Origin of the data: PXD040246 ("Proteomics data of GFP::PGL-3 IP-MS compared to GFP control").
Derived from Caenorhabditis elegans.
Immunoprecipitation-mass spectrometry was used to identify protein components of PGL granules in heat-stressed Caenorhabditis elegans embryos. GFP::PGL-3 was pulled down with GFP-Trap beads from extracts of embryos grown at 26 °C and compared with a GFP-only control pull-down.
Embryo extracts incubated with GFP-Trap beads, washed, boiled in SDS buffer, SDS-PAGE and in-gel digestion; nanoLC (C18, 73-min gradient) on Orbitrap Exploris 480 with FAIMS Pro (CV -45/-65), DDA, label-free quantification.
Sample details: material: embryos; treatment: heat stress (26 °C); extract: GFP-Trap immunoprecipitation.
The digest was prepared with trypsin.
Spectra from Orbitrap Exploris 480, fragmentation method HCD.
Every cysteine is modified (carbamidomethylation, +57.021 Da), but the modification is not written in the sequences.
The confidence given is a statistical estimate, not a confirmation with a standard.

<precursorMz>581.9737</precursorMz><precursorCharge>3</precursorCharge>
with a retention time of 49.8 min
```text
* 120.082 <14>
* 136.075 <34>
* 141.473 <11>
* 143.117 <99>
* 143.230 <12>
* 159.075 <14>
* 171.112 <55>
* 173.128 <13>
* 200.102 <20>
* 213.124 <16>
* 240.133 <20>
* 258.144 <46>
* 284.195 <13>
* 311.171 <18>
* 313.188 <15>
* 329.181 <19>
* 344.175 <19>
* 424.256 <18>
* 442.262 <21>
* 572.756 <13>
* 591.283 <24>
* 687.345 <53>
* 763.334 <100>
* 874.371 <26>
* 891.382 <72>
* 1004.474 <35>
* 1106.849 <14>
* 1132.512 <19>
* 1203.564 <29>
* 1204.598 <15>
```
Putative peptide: AVSAVLAQIQGDEWTR
Match probability: 98%
PTMs: none
Calculated monoisotopic mass: 1742.8951 Da
Share of listed intensity explained: 69%
Cleavages seen: 8 of 15
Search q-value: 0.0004
Protein match: NADPH-dependent diflavin oxidoreductase 1 (fre-1, M1ZMI3)
Taxon: Caenorhabditis elegans
Precursor neutral mass: 1742.899 Da
Residues whose order the peaks leave open: A1-V2, V5-L6, A7-Q8, G11-D12, E13-R16
Assignments: 763.334 -> y6, 143.117 -> a2, 891.382 -> y7, 171.112 -> b2, 258.144 -> b3, 1004.474 -> y8, 1203.564 -> y10, 874.371 -> y7-NH3, 591.283 -> y4, 200.102 -> int AQ, 240.133 -> b3-H2O, 329.181 -> b4, 311.171 -> b4-H2O, 313.188 -> int LAQ, 159.075 -> int SA, 284.195 -> int AVL